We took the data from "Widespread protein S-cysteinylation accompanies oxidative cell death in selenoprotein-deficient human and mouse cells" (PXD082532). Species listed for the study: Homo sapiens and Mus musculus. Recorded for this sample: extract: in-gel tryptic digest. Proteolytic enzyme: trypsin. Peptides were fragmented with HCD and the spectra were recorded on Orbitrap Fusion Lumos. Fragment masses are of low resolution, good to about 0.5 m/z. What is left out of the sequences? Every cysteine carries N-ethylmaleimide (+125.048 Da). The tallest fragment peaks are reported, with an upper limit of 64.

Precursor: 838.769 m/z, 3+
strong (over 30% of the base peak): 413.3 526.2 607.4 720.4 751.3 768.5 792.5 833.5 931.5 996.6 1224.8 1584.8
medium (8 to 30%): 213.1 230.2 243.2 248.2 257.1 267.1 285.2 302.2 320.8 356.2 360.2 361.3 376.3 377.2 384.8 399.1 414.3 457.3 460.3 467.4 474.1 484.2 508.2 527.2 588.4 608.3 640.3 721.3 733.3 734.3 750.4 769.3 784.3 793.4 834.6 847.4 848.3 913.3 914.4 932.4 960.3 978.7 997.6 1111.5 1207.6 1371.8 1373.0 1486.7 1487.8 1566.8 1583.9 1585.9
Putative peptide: [Acetyl]-LEQLNQYPDFNNYLIFVLTK
Certainty: 75%
Observed mass: 2513.285 Da
Fragment ions:
248.2: y2+
361.3: y3+
460.3: y4+
607.4: y5+
720.4: y6+
833.5: y7+
996.6: y8+
1224.8: y10+
1371.8: y11+
1486.7: y12+
1583.9: y13+
792.5: y13++
285.2: b2+
413.3: b3+
526.2: b4+
640.3: b5+
320.8: b5++
768.5: b6+
384.8: b6++
931.5: b7+
230.2: y2-H2O+
978.7: y8-H2O+
1566.8: y13-NH3+
267.1: b2-H2O+
508.2: b4-H2O+
750.4: b6-H2O+
914.4: b7-NH3+
257.1: a2+
751.3: b12-H2O++ or b6-NH3+
414.3: b3+ 13C
527.2: b4+ 13C
608.3: y5+ 13C
721.3: y6+ 13C
769.3: b6+ 13C
834.6: y7+ 13C
932.4: b7+ 13C
997.6: y8+ 13C
1373.0: y11+ 13C